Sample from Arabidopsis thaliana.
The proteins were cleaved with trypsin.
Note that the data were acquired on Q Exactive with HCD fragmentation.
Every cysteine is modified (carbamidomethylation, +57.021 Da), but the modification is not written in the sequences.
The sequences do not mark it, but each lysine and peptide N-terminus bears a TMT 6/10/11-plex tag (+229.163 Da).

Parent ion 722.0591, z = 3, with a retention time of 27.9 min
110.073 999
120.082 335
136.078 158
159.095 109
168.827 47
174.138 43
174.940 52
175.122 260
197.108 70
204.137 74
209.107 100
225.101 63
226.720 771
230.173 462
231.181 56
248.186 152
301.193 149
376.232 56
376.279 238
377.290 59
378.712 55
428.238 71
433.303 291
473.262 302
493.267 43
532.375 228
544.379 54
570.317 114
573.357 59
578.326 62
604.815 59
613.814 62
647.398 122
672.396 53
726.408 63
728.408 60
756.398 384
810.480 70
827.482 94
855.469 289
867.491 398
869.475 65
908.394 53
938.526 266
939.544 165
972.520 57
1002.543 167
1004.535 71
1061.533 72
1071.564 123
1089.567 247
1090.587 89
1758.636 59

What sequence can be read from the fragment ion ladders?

Precursor m/z = 722.0591, charge = 3+, neutral mass = 2163.155 Da.

The y ladder begins at 19.018 (water plus a proton) and is read from the C-terminus:
y1 376.279: +357.261 = K(+229.16)
y2 433.303: +57.024 = G
y3 532.375: +99.072 = V
y4 647.398: +115.023 = D
y5 810.480: +163.082 = Y
y6 867.491: +57.011 = G
y7 938.526: +71.035 = A
Going from the last y ion to the whole peptide (MH+): 1225.64 = an unread stretch

b series (read from the N-terminus; start 1.007, a proton):
b2 473.262: +472.255 = a gap, perhaps D + Q, or E + N, or G + W, after taking off the terminal +229.16
b3 570.317: +97.055 = P
b4 756.398: +186.081 = W
b5 855.469: +99.071 = V
b6 1002.543: +147.074 = F
b7 1089.567: +87.024 = S

Across the two ladders, b 1089.567 to the complement of y 938.526: 137.08 = H

These steps get as far as (472.255 Da)PWVFSHAGYDVGK, leaving the gaps open.

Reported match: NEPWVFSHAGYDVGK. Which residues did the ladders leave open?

(tmt)-NE accounts for the 472.255 gap (calc. 472.248).
The whole peptide comes to 2163.115 Da, against 2163.155 measured.

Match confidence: very strong, 99%
What each peak is: imm. H (110.073) | imm. F (120.082) | imm. Y (136.078) | imm. W (159.095) | SH-CO internal (197.108) | HA internal (209.107) | SH internal (225.101) | tag ion (230.173) | y1 (376.279) | y2 (433.303) | b2 (473.262) | y3 (532.375) | b3 (570.317) | b8-H2O^2 (604.815) | b8^2 (613.814) | y4 (647.398) | a4 (728.408) | b4 (756.398) | y5 (810.480) | a5 (827.482) | b5 (855.469) | y6 (867.491) | y7 (938.526) | y7 isotope (939.544) | b6 (1002.543) | b7-H2O (1071.564) | b7 (1089.567) | b7 isotope (1090.587)